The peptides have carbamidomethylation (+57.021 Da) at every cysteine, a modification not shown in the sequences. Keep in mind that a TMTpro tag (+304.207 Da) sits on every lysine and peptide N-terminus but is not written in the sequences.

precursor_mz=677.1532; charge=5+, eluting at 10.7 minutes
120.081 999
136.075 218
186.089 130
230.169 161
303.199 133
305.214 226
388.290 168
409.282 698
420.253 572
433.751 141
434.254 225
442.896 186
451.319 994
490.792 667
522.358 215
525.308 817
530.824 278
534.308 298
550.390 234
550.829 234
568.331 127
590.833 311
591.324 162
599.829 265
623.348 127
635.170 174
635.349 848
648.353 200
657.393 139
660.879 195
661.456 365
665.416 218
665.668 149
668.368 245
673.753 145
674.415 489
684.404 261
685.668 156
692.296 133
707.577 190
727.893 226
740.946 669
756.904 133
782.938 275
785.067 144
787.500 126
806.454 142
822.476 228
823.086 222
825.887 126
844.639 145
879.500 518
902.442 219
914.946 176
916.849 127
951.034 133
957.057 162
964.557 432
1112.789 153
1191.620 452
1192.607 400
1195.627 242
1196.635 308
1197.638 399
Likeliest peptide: HTGPGILSMANAGPNT[Dehydrated]NGSQFFICTAK (prob. 15%); or HTGPGILSMANAGPNTNGSQFFICT[Dehydrated]AK (prob. 10%); or HTGPGILSMANAGPNTNGS[Dehydrated]QFFICTAK (prob. 10%); or anything else (prob. 65%)
The doubt is over which residue is modified.
Precursor neutral mass: 3380.730 Da
Ion assignments for the first candidate:
mz,ion
120.081,immonium F
303.199,y(3)-H2O 2+
305.214,intact tag
434.254,b(6) 2+
451.319,y(1)
490.792,b(7) 2+
522.358,y(2)
525.308,b(2)-H2O
534.308,b(8) 2+
590.833,b(9)-H2O 2+
599.829,b(9) 2+
635.349,b(10) 2+
673.753,parent-NH3 5+
727.893,b(12) 2+
879.500,y(5)-NH3

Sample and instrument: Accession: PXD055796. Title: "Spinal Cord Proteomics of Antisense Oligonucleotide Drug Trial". This one is from Homo sapiens. The sample: run type: fraction series; material: spinal cord tissue; extract: high-pH reversed-phase peptide fraction; fraction: 28. Cleaved with trypsin. MS/MS on Orbitrap Astral, fragmentation by HCD.